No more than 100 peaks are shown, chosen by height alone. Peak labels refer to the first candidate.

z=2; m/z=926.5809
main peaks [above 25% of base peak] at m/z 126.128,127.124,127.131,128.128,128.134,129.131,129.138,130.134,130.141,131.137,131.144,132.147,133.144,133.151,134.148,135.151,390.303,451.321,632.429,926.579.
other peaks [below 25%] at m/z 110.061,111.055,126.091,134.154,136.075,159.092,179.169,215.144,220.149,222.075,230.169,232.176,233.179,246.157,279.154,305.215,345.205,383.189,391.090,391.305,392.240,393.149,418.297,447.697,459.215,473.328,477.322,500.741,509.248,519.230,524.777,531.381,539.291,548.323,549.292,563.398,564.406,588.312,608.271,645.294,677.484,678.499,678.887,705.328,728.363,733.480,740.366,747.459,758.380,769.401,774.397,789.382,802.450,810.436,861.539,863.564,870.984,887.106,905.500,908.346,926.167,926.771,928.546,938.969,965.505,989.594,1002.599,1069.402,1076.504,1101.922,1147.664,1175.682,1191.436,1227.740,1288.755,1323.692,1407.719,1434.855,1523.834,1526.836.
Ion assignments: 451.321 [y1] | 564.406 [y2] | 677.484 [y3] | 863.564 [y4] | 1434.855 [y9] | 418.297 [b1] | 531.381 [b2] | 632.429 [b3] | 733.480 [b4] | 861.539 [b5] | 989.594 [b6] | 1175.682 [b7] | 1288.755 [b8] | 390.303 [a1] | 926.579 [prec^2] | 459.215 [int TTQQ] | 159.092 [imm. W] | 305.215 [cleaved tag] | 126.128 [reporter] | 127.124 [reporter] | 127.131 [reporter] | 128.128 [reporter] | 128.134 [reporter] | 129.131 [reporter] | 129.138 [reporter] | 130.134 [reporter] | 130.141 [reporter] | 131.137 [reporter] | 131.144 [reporter] | 132.147 [reporter] | 133.144 [reporter] | 133.151 [reporter] | 134.148 [reporter] | 134.154 [reporter] | 135.151 [reporter] | 391.305 [a1 isotope]
Hits:
#1 [TMTpro]-LITTQQWLIK[TMTpro] (0.99)
Mods: a TMTpro tag on the N-terminus and a TMTpro tag on K10 | Chemical formula: C75[13C]14H148N16[15N]4O21 | Calculated monoisotopic mass: 1851.1479 Da | Precursor error: -0.4 ppm | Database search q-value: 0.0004 | Protein: ATP synthase F(0) complex subunit a (MT-ATP6, P00846) | Residues: 42-51 | Measured neutral mass: 1851.147 Da

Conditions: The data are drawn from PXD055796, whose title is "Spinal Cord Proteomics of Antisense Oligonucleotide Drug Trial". The origin of the sample is Homo sapiens. Conditions of this sample: run type: fraction series; material: spinal cord tissue; extract: high-pH reversed-phase peptide fraction; fraction: 49. For digestion, trypsin was used. Mass spectrometer Orbitrap Astral, fragmentation HCD.